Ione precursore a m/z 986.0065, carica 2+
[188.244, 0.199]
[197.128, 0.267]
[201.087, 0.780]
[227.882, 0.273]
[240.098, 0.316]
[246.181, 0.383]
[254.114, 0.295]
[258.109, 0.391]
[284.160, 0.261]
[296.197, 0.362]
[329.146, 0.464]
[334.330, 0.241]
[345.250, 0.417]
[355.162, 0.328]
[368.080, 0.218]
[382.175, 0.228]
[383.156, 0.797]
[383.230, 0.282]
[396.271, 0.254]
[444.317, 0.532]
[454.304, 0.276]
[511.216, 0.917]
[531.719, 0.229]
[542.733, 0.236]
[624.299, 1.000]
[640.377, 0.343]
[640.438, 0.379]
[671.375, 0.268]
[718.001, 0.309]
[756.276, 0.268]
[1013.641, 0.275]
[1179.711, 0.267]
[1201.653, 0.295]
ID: (-17.03)-QAAEQLFEEQSSPVVVVK
Probability: 90%
Not ruled out: n/a
Precursor error: -0.6 ppm
Bonds covered: 8 of 17
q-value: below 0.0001
Fragment assignments: 624.299 (b6) | 511.216 (b5) | 383.156 (b4) | 444.317 (y4) | 329.146 (int AEQ) | 345.250 (y3) | 246.181 (y2) | 640.438 (y6) | 296.197 (int PVV) | 355.162 (a4) | 254.114 (b3) | 383.230 (int SPVV) | 284.160 (int SPV)

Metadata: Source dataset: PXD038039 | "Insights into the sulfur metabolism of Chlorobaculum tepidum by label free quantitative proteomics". Taxon: Chlorobaculum tepidum TLS. Proteins were subjected to digestion with trypsin. Tandem mass spectra were obtained by HCD.